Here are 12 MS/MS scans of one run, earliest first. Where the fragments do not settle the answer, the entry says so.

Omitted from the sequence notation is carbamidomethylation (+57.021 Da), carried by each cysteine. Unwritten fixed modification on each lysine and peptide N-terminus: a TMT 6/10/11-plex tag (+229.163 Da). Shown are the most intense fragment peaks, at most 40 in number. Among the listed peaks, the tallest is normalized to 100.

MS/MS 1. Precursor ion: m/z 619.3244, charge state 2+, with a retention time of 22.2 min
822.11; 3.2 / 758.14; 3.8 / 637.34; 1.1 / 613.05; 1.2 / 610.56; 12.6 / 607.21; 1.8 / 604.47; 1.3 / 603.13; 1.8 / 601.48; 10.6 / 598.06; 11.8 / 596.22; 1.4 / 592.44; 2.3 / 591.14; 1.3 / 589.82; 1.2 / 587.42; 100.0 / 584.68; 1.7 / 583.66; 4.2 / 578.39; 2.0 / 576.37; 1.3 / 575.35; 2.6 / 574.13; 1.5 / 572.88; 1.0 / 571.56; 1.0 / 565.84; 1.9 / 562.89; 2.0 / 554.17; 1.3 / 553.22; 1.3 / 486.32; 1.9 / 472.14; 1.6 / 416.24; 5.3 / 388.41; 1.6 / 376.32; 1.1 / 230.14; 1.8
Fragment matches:
562.89  b3
Peptide call: SVM[Oxidation]SGDQLR - 90%
Explained intensity: 1%
Observed mass: 1236.634 Da

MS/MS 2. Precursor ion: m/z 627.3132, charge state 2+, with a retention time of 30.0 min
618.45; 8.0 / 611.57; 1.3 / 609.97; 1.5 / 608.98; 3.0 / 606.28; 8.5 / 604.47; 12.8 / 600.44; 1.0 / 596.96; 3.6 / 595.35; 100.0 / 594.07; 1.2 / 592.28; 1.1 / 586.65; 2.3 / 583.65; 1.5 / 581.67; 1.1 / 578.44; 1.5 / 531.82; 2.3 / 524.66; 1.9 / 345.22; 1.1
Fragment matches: nothing assigned
Peptide call: DLCSQVM[Oxidation]R - 90%
Explained intensity: 0%
Observed mass: 1252.612 Da

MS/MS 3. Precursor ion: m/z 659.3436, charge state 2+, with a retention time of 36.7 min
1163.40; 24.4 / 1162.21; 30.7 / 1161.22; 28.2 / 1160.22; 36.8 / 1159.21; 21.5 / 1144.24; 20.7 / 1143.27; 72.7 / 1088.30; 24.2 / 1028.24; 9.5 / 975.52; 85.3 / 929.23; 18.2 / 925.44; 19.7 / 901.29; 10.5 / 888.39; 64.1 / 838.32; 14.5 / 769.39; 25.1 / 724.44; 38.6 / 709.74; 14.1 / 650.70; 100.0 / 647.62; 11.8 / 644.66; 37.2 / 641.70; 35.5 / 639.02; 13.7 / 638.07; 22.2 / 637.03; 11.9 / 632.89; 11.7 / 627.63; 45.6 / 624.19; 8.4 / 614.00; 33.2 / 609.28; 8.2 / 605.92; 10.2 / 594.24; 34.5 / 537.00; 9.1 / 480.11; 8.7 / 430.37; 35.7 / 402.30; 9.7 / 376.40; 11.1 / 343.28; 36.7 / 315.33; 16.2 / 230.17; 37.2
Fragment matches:
888.39  y8
975.52  y9
343.28  b1
430.37  b2
769.39  b6
624.19  b4-NH3
315.33  a1
402.30  a2
650.70  precursor-H2O^2+
Peptide call: LSPNGACVDR - 99%
Explained intensity: 34%
Observed mass: 1316.673 Da

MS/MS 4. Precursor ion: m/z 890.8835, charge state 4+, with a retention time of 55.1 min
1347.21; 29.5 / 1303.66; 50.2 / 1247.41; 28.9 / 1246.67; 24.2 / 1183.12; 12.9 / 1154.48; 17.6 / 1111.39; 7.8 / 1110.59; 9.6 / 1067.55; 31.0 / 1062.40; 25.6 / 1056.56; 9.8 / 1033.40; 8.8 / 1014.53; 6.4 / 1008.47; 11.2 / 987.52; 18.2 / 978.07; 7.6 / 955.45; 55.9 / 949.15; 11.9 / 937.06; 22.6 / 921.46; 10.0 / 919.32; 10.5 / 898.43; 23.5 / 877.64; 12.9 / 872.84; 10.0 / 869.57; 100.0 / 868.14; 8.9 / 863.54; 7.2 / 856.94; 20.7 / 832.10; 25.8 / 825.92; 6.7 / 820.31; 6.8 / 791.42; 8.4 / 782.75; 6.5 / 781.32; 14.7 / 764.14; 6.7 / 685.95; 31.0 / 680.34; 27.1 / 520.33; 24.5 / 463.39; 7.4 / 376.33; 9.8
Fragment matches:
376.33  y1
463.39  y2
520.33  y3
680.34  y4
781.32  y5
955.45  y7
820.31  b6
685.95  b10^2+
791.42  b12^2+
856.94  b13^2+
937.06  b14^2+
987.52  b15^2+
1067.55  b16^2+
1154.48  b18^2+
1183.12  b19^2+
1247.41  b20^2+
1303.66  b21^2+
1347.21  b22^2+
Peptide call: NSCGDGFCSRPNMCTCSSGQISSTCGSK - 99%
Explained intensity: 54%
Observed mass: 3559.505 Da

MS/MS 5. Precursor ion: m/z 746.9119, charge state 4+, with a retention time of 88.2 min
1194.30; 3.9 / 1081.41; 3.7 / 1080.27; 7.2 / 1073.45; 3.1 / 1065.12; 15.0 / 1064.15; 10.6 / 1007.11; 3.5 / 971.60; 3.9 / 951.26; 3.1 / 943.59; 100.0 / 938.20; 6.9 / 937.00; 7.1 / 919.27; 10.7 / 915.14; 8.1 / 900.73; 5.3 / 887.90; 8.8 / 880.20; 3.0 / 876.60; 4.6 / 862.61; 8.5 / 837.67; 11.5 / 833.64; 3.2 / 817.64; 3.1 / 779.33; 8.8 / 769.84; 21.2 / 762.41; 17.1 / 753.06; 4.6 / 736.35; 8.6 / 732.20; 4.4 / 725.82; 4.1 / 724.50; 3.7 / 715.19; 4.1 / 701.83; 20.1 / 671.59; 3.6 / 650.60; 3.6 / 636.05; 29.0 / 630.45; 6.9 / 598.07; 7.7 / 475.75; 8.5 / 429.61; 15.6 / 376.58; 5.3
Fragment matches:
376.58  y1
475.75  y2
701.83  y4
429.61  y5^2+
671.59  y10^2+
769.84  y12^2+
636.05  y15^3+
736.35  y18^3+
650.60  b4
915.14  b15^2+
762.41  b19^3+
837.67  b21^3+
862.61  b6-H2O
779.33  y19^3+ or b5
Peptide call: GLSYETAENPRPVGQLADRPEVK - 99%
Explained intensity: 41%
Observed mass: 2983.618 Da

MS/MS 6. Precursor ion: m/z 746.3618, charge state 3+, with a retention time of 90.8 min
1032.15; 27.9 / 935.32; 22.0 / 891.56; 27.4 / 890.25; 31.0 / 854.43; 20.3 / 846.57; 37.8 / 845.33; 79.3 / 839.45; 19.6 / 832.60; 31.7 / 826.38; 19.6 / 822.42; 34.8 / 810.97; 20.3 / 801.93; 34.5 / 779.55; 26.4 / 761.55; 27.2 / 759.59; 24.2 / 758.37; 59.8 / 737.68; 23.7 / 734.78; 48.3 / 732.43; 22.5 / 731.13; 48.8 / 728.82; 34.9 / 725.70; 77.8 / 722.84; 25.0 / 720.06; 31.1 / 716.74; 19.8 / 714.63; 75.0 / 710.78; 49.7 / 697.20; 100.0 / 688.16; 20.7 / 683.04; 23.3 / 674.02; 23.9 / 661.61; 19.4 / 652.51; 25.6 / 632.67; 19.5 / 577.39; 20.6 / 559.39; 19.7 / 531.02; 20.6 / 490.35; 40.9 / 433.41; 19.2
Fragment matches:
758.37  y7
845.33  y8
490.35  b2
890.25  b6
632.67  b10^2+
697.20  b11^2+
839.45  b14^2+
1032.15  b18^2+
559.39  b9-H2O^2+
Peptide call: MEVGPFSTGQESPTAENAR - 90%
Explained intensity: 29%
Observed mass: 2236.064 Da

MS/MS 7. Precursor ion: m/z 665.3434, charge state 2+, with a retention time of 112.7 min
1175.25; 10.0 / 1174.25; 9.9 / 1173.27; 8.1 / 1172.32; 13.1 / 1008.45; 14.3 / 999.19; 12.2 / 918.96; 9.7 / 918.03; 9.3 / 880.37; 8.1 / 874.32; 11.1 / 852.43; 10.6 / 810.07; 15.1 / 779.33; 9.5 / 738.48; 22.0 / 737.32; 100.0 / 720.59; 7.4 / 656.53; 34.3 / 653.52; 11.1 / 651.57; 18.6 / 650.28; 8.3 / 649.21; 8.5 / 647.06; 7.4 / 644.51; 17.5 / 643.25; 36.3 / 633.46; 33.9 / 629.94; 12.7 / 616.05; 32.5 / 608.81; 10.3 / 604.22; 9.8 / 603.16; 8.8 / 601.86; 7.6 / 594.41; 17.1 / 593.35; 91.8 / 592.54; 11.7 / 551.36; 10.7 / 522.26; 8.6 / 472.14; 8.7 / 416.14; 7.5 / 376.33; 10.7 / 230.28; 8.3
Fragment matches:
551.36  y4
737.32  y5
852.43  y6
593.35  b3
779.33  b4
880.37  b5
1008.45  b6
656.53  precursor-H2O^2+
594.41  b3 isotope
738.48  y5 isotope
Peptide call: TFDWTQFR - 99%
Explained intensity: 45%
Observed mass: 1328.672 Da

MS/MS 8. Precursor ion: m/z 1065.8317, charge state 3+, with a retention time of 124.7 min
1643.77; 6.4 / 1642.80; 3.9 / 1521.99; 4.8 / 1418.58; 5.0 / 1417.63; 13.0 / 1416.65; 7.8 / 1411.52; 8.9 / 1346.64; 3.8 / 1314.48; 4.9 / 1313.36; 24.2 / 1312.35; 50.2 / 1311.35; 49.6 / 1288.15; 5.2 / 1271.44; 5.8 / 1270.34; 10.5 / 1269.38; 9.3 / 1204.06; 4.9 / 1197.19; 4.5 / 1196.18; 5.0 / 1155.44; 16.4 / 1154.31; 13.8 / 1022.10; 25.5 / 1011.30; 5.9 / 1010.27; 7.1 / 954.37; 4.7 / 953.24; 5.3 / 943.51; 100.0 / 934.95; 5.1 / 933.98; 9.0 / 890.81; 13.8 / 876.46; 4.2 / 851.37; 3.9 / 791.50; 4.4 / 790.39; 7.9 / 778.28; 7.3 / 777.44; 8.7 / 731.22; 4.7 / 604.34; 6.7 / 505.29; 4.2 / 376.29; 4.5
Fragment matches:
376.29  y1
505.29  y2
604.34  y3
790.39  y5
1010.27  y7
1154.31  y9
1269.38  y10
1416.65  y11
777.44  y12^2+
1196.18  b9
1311.35  b10
890.81  b14^2+
933.98  y15-H2O^2+
791.50  y5 isotope
1197.19  b9 isotope
1312.35  b10 isotope
Peptide call: GCFGSSQNEDPSFHFDGSGYSVVEK - 99%
Explained intensity: 42%
Observed mass: 3194.473 Da

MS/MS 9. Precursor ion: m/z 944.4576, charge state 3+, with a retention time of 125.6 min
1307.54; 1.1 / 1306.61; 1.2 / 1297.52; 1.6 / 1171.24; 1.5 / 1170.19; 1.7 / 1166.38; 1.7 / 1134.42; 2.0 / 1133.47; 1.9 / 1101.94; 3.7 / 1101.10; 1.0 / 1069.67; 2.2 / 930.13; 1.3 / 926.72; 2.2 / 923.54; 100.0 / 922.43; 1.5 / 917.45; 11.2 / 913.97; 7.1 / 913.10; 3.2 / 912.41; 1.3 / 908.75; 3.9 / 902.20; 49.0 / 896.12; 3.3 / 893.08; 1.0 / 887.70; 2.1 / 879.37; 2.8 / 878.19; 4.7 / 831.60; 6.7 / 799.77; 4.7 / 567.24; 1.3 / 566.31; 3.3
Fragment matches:
566.31  y4
831.60  b14^2+
567.24  y4 isotope
Peptide call: AAGLATM[Oxidation]ISTMRPDIDNM[Oxidation]DEYVR - 25%; or AAGLATMISTM[Oxidation]RPDIDNM[Oxidation]DEYVR - 20%; or AAGLATM[Oxidation]ISTM[Oxidation]RPDIDNMDEYVR - 10%
Observed mass: 2830.351 Da

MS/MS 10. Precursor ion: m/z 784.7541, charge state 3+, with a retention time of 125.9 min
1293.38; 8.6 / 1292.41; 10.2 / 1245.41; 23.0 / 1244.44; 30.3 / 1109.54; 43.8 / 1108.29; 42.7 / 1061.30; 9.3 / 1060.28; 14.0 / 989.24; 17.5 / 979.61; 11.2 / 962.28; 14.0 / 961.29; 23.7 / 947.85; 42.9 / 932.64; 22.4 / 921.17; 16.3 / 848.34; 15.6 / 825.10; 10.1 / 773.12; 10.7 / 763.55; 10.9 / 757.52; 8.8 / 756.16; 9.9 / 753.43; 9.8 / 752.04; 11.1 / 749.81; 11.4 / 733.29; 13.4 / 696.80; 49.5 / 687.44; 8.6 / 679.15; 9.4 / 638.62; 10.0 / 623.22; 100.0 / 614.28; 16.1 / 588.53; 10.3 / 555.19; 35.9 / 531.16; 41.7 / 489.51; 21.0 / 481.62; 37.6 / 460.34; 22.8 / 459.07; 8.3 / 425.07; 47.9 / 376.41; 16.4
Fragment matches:
1060.28  y8
531.16  y8^2+
1244.44  y10
623.22  y10^2+
696.80  y11^2+
947.85  y15^2+
459.07  b3
848.34  b6
961.29  b7
1108.29  b8
1292.41  b10
932.64  b16^2+
989.24  b17^2+
962.28  b7 isotope
1061.30  y8 isotope
1245.41  y10 isotope
1293.38  b10 isotope
Peptide call: AASQNM[Oxidation]IFPSPGSCAVLK - 90%
Explained intensity: 54%
Observed mass: 2351.240 Da

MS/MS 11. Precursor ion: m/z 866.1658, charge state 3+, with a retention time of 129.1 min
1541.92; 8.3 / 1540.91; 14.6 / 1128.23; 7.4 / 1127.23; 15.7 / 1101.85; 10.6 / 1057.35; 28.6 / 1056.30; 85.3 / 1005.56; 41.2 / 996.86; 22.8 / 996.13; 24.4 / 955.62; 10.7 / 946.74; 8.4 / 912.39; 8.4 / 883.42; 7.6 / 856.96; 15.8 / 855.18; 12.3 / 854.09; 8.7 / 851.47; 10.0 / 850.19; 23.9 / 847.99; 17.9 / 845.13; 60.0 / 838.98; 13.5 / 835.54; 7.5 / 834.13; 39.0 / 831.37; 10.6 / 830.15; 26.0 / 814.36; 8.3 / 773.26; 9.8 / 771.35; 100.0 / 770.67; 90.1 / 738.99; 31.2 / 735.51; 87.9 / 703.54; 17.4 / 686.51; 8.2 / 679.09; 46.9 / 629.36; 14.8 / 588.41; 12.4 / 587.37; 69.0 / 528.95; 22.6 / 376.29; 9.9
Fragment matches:
376.29  y1
686.51  y4
773.26  y5
830.15  y6
1056.30  y8
528.95  y8^2+
1127.23  y9
629.36  b6^2+
679.09  b7^2+
735.51  b8^2+
1540.91  b9
771.35  b9^2+
912.39  b12^2+
1101.85  b16-H2O^2+
587.37  y3 or b1
1005.56  y16^2+ or b14^2+
1057.35  y8 isotope
1128.23  y9 isotope
1541.92  b9 isotope
Peptide call: KFM[Oxidation]QTFVLAPEGSVPNK - 99%
Explained intensity: 58%
Observed mass: 2595.476 Da

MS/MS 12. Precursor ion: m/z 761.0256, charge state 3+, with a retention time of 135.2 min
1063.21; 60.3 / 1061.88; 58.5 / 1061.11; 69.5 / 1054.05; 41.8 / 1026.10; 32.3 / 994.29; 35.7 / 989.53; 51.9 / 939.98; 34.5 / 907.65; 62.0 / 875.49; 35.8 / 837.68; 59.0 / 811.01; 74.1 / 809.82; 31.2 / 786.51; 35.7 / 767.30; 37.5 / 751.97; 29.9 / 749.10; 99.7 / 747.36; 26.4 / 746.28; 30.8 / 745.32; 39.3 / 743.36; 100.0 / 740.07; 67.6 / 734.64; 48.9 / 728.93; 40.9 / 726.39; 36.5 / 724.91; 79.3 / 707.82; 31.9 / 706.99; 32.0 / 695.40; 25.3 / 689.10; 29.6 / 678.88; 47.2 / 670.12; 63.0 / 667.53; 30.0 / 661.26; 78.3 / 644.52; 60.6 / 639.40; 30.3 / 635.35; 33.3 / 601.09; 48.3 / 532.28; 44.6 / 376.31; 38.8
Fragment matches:
532.28  y4
661.26  y5
907.65  y7
994.29  y8
639.40  b3
767.30  b4
601.09  b8^2+
644.52  b9^2+
811.01  b12^2+
875.49  b13^2+
939.98  b14^2+
989.53  b15^2+
1054.05  b16^2+
Peptide call: YVFQCTDGSSFVEEVER - 90%
Explained intensity: 33%
Observed mass: 2280.055 Da

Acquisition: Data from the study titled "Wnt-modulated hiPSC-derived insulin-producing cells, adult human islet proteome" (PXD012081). Species: Homo sapiens. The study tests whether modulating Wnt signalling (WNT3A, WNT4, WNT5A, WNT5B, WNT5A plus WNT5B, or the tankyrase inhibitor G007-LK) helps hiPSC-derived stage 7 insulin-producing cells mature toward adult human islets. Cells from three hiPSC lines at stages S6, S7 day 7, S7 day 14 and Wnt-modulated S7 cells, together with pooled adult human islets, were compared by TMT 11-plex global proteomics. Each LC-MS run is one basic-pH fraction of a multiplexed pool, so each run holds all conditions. Recorded for this sample: run type: fraction series; material: hiPSC-derived pancreatic endocrine cells and adult pancreatic islets (mixed in TMT pool); extract: basic pH reversed-phase peptide fraction. Enzymatic digestion was performed using trypsin. The instrument in this experiment was Orbitrap Fusion; ions were fragmented by CID. MS2 resolution: low (0.5 m/z tolerance).